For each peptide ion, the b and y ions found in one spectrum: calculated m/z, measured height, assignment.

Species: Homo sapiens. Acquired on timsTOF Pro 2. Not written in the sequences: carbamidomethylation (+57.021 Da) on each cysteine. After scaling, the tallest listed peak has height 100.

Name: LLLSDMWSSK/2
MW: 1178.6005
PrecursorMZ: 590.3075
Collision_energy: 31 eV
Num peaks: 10
227.1754 46 b2
321.1768 28 y3
427.2915 24 b4
507.2562 33 y4
638.2966 38 y5
753.3236 79 y6
840.3557 87 y7
859.4382 33 b7
953.4397 100 y8
1066.5238 40 y9

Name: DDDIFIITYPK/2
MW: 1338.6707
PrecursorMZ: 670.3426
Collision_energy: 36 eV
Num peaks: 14
231.0612 11 b2
244.1656 45 y2
346.0881 100 b3
407.2289 22 y3
459.1722 22 b4
508.2766 50 y4
606.2406 29 b5
621.3607 54 y5
719.3246 22 b6
734.4447 24 y6
881.5131 64 y7
933.4564 25 b8
994.5972 16 y8
1109.6241 20 y9

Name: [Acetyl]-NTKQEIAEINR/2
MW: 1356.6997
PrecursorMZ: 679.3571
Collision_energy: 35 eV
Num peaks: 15
258.1085 27 b2
289.1619 34 y2
386.2034 31 b3
402.2459 22 y3
514.2620 26 b4
531.2885 69 y4
602.3256 100 y5
643.3046 52 b5
715.4097 61 y6
756.3887 20 b6
827.4258 12 b7
844.4523 97 y7
956.4683 19 b8
972.5109 77 y8
1100.6058 11 y9

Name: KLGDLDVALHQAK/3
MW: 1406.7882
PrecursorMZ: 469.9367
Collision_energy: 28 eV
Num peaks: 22
298.6794 64 y5²⁺
334.1979 40 y6²⁺
346.2085 30 y3
414.2347 25 b4
441.2456 37 y8²⁺
483.2674 68 y4
527.3188 27 b5
555.3011 31 y10²⁺
583.8118 27 y11²⁺
596.3515 22 y5
631.3486 27 b12²⁺
640.3539 28 y12²⁺
642.3457 100 b6
667.3886 69 y6
741.4141 57 b7
766.4570 34 y7
812.4512 56 b8
881.4839 47 y8
925.5353 20 b9
1062.5942 29 b10
1109.5950 15 y10
1166.6165 24 y11

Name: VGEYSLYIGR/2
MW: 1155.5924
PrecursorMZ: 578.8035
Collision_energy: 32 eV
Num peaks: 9
286.1397 58 b3
508.2878 42 y4
621.3719 46 y5
649.3192 23 b6
708.4039 100 y6
871.4672 75 y7
925.4666 25 b8
1000.5098 26 y8
1057.5312 47 y9

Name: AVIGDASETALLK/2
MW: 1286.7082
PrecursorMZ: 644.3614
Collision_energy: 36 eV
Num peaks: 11
341.2183 23 b4
373.2809 50 y3
444.3181 43 y4
545.3657 61 y5
674.4083 67 y6
743.3570 42 b8
761.4404 100 y7
832.4775 91 y8
947.5044 52 y9
1004.5259 62 y10
1117.6100 95 y11

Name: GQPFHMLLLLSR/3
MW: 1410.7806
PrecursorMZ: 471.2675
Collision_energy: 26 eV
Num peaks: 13
262.1510 77 y2
375.2350 36 y3
488.3191 83 y4
491.7970 52 y8²⁺
565.3312 53 y9²⁺
601.4032 39 y5
613.8575 100 y10²⁺
698.3079 39 b6
714.4872 72 y6
811.3920 10 b7
845.5277 55 y7
982.5866 51 y8
1129.6550 44 y9

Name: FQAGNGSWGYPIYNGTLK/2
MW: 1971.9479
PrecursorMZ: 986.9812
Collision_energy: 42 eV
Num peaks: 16
276.1343 68 b2
404.1928 64 b4
418.2660 43 y4
518.2358 77 b5
532.3090 46 y5
662.2892 50 b7
695.3723 100 y6
848.3686 32 b8
905.3900 51 b9
905.5091 61 y8
1068.4534 83 b10
1068.5724 11 y9
1125.5939 55 y10
1278.5902 16 b12
1311.6732 41 y11
1697.8282 67 y16

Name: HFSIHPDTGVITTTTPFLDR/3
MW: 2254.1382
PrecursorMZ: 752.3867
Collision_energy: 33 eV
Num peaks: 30
324.1792 35 y5²⁺
360.1848 29 b6²⁺
372.1666 9 b3
403.2299 15 y3
417.6983 23 b7²⁺
468.2221 16 b8²⁺
485.2507 17 b4
496.7329 15 b9²⁺
526.2745 28 y9²⁺
546.2671 35 b10²⁺
550.2984 24 y4
602.8091 100 b11²⁺
622.3096 62 b5
647.3511 26 y5
653.3329 15 b12²⁺
703.8568 21 b13²⁺
748.3988 29 y6
754.3806 19 b14²⁺
804.9045 25 b15²⁺
817.4252 30 y15²⁺
849.4465 85 y7
950.4942 25 y8
986.0128 18 y18²⁺
992.4584 25 b9
1051.5419 14 y9
1059.5470 13 y19²⁺
1091.5269 18 b10
1164.6260 21 y10
1204.6110 3 b11
1320.7158 10 y12

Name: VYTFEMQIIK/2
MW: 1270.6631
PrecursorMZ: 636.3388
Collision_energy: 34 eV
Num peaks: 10
263.1390 63 b2
364.1867 53 b3
373.2809 74 y3
501.3395 100 y4
632.3800 78 y5
761.4226 88 y6
908.4910 87 y7
1009.5387 80 y8
1012.4808 11 b8
1172.6021 56 y9

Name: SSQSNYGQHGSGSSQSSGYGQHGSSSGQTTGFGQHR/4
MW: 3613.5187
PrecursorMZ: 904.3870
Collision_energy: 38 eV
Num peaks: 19
303.1299 100 b3
497.2579 51 y4
544.7653 50 y10²⁺
567.2339 77 b11²⁺
639.2607 72 b13²⁺
644.3263 13 y5
667.2682 58 b6
701.3478 100 y6
746.8060 60 b15²⁺
790.3220 68 b16²⁺
802.3954 23 y7
903.4431 59 y8
989.4072 50 b9
1018.4519 57 y20²⁺
1046.4286 80 b10
1061.9679 31 y21²⁺
1104.9500 50 b22²⁺
1169.5132 48 y23²⁺
1176.9767 53 b24²⁺

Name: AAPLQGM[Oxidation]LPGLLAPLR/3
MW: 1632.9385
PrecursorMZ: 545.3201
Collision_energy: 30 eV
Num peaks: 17
385.2558 90 y3
418.7713 100 y8²⁺
456.2929 75 y4
475.3133 57 y9²⁺
481.2769 23 b5
538.2984 32 b6
569.3770 88 y5
682.4610 68 y6
685.3338 64 b7
739.4825 59 y7
798.4178 32 b8
836.5353 63 y8
895.4706 66 b9
949.6193 22 y9
952.4921 34 b10
1065.5762 10 b11
1096.6547 40 y10